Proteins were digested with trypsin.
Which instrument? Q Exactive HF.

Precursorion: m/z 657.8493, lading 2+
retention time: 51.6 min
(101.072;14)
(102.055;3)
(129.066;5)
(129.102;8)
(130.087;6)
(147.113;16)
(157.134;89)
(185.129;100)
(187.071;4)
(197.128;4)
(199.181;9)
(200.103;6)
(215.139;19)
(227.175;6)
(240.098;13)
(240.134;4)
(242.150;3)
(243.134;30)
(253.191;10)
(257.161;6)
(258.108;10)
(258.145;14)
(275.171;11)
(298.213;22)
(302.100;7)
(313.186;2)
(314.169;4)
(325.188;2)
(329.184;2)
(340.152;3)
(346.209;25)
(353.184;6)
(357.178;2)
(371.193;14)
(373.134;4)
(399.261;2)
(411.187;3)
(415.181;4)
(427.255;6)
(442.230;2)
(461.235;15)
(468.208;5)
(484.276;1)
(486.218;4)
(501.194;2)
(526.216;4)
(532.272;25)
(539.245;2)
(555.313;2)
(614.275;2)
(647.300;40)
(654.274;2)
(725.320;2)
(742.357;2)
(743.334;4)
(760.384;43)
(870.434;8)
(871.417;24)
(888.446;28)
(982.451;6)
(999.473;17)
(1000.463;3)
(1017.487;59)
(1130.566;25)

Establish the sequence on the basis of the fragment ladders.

Converting the precursor at m/z 657.8493 (2+) to neutral mass gives 1313.684 Da.

y-ion series, C-terminus onward, starting at 19.018 (water plus a proton):
y1 147.113: +128.095 = K
y2 275.171: +128.058 = Q
y3 346.209: +71.038 = A
y4 461.235: +115.026 = D
y5 532.272: +71.037 = A
y6 647.300: +115.028 = D
y7 760.384: +113.084 = L/I
y8 888.446: +128.062 = Q
y9 1017.487: +129.041 = E
y10 1130.566: +113.079 = L/I
Difference between MH+ and the last y ion: 184.13 = a gap (could be A + L/I, in either order)

b series | from N-terminus | start H+ (1.007):
b2 185.129: +184.122 = a gap (could be A + L/I, in either order)
b3 298.213: +113.084 = L/I
b4 427.255: +129.042 = E
b5 555.313: +128.058 = Q

Reading, N- to C-terminus: <gap 184.122>LEQLDADAQK (unresolved stretches are given as masses). Any L could be I.

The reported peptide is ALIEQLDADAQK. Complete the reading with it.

The gap of 184.122 is AL, calculated 184.121.
Its calculated mass is 1313.683 Da, and the precursor gives 1313.684.

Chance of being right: 0.99
Ions assigned: 101.072 [immonium Q] | 102.055 [immonium E] | 129.102 [y1-H2O] | 130.087 [y1-NH3] | 147.113 [y1] | 157.134 [a2] | 185.129 [b2] | 187.071 [internal DA] | 199.181 [internal LI-CO] | 200.103 [internal AQ] | 215.139 [internal IE-CO] | 227.175 [internal LI] | 240.098 [internal EQ-H2O] | 242.150 [internal QL] | 243.134 [internal IE] | 257.161 [y2-H2O] | 258.108 [internal EQ] | 258.145 [y2-NH3] | 275.171 [y2] | 298.213 [b3] | 302.100 [internal DAD] | 329.184 [y3-NH3] | 346.209 [y3] | 353.184 [internal IEQ-H2O] | 357.178 [internal QLD] | 371.193 [internal IEQ] | 373.134 [internal DADA] | 399.261 [a4] | 415.181 [internal LDAD] | 427.255 [b4] | 461.235 [y4] | 484.276 [internal LIEQ] | 486.218 [internal EQLD] | 532.272 [y5] | 555.313 [b5] | 647.300 [y6] | 760.384 [y7] | 870.434 [y8-H2O] | 871.417 [y8-NH3] | 888.446 [y8] | 999.473 [y9-H2O] | 1000.463 [y9-NH3] | 1017.487 [y9] | 1130.566 [y10]